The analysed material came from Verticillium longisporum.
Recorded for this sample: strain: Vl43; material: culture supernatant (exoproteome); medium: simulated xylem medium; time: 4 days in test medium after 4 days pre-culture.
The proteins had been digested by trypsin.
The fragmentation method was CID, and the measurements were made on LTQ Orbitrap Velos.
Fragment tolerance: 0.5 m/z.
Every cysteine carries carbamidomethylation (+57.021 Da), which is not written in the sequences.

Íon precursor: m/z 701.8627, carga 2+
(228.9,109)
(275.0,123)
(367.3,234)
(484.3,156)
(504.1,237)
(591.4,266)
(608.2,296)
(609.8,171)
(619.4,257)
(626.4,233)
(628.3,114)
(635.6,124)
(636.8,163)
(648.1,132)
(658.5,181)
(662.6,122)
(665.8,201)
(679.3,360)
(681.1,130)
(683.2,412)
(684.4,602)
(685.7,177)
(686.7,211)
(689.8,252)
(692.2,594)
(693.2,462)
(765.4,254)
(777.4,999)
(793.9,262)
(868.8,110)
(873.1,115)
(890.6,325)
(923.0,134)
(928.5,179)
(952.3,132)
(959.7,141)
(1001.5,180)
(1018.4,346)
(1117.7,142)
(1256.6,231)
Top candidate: AITVGAIDASNDQK (confidence 99%)
Mods: none; Molecular formula: C58H99N17O23; Calculated monoisotopic mass: 1401.7100 Da; Mass error: +0.6 ppm; Intensity explained: 37%; Bond coverage: 10 of 13; Residues the ladder does not order: A1-I2, G5-A6, N11-D12
Interpreted peaks:
(228.9,109) none
(275.0,123) y(2)
(367.3,234) b(4)-H2O
(484.3,156) none
(504.1,237) y(4)
(591.4,266) y(5)
(608.2,296) none
(609.8,171) y(12)²⁺
(619.4,257) none
(626.4,233) b(7)
(628.3,114) none
(635.6,124) none
(636.8,163) none
(648.1,132) none
(658.5,181) none
(662.6,122) y(6)
(665.8,201) none
(679.3,360) none
(681.1,130) none
(683.2,412) none
(684.4,602) none
(685.7,177) none
(686.7,211) none
(689.8,252) none
(692.2,594) none
(693.2,462) none
(765.4,254) none
(777.4,999) y(7)
(793.9,262) none
(868.8,110) none
(873.1,115) none
(890.6,325) y(8)
(923.0,134) none
(928.5,179) none
(952.3,132) none
(959.7,141) none
(1001.5,180) y(10)-NH3
(1018.4,346) y(10)
(1117.7,142) y(11)
(1256.6,231) b(13)